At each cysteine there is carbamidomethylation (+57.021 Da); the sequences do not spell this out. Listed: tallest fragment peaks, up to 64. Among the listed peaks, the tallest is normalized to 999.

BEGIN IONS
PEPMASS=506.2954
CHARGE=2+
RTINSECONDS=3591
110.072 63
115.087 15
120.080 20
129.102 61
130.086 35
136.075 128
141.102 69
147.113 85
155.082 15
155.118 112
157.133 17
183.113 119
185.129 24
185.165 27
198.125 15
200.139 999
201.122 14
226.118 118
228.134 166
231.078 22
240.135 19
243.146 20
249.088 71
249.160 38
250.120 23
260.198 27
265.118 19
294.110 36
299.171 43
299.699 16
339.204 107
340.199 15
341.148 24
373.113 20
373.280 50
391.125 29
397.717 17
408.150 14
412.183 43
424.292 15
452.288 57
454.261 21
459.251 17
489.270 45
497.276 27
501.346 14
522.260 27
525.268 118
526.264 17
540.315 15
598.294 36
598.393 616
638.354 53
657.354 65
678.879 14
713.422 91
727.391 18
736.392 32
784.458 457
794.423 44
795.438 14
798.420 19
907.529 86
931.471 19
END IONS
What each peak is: 200.139 [a(2)], 598.393 [y(5)], 784.458 [y(7)], 228.134 [b(2)], 226.118 [int PQ], 339.204 [int PQL], 713.422 [y(6)], 147.113 [y(1)], 129.102 [y(1)-H2O], 452.288 [int PQLL], 373.280 [y(3)], 412.183 [int ADPQ], 299.171 [b(3)], 130.086 [y(1)-NH3], 260.198 [y(2)], 185.129 [int IA], 341.148 [int DPQ], 157.133 [int IA-CO], 299.699 [y(5) 2+], 198.125 [int PQ-CO], 501.346 [y(4)]
Best match: NIADPQLLK, probability 0.99
Mods: none; Calculated mass: 1010.5760 Da; Matched intensity: 65%; Bond coverage: 7 of 8; Protein match: FAD-binding PCMH-type domain-containing protein (RvY_13260, A0A1D1VP50); Position in protein: 467-475

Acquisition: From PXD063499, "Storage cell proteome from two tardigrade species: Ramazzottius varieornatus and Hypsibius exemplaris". The study covers Ramazzottius varieornatus and Hypsibius exemplaris. The sample: material: storage cells; treatment: starved 48 h. Proteins were proteolysed with trypsin. Which instrument and fragmentation? Orbitrap Exploris 480 and HCD.